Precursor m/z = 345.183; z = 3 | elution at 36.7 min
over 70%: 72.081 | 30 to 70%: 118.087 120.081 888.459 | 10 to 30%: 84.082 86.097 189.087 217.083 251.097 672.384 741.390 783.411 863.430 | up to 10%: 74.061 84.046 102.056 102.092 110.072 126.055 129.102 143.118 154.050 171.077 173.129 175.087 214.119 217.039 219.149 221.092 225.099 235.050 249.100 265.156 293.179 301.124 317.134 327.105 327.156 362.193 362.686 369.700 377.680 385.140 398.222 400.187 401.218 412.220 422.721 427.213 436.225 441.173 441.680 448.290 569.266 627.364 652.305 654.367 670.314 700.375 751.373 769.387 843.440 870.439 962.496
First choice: SESHKTVFV
Chance of being right: 99%
Lower-ranked matches: nothing close
Formula: C46H72N12O15 | Calculated mass: 1032.5240 Da | Explained intensity: 52% | Organism: Homo sapiens | Stretches of unproven order: S1-E2, S3-H4
Peak labels:
- y1, 118.087
- y2, 265.156
- b2, 217.083
- b4, 441.173
- b4++, 221.092
- b5, 569.266
- b6, 670.314
- b7, 769.387
- b6-H2O, 652.305
- b7-H2O, 751.373
- a2, 189.087
- a7, 741.390
- internal-SH, 225.099
- imm V, 72.081
- imm T, 74.061
- imm E-H2O, 84.046
- imm K-NH3, 84.082
- imm E, 102.056
- imm H, 110.072
- imm F, 120.081

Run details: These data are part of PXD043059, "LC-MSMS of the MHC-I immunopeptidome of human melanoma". This sample is of Homo sapiens origin. Experimental condition: extract: MHC class I immunoprecipitated peptides. Prep note: protease digestion skipped. What were the spectra measured on? orbitrap.